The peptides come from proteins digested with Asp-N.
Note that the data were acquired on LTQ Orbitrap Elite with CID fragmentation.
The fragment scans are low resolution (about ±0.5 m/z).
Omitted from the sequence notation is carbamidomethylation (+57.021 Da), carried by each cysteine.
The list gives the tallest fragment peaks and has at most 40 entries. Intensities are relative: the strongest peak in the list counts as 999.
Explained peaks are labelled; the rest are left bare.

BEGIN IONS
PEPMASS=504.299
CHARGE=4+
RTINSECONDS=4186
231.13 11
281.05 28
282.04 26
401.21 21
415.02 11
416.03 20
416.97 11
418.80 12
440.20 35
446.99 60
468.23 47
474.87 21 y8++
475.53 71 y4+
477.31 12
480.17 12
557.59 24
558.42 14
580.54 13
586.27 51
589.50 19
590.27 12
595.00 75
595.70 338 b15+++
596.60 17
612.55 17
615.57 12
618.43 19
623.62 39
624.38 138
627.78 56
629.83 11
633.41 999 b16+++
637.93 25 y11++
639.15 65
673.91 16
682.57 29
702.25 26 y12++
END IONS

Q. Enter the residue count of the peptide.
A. The peptide is 17 residues long.

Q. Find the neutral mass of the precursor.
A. The neutral mass is 2013.167 Da, from (m/z − 1.00728) × 4.

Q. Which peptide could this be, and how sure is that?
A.
* DRIVQKGRLYPGRMLLV, confident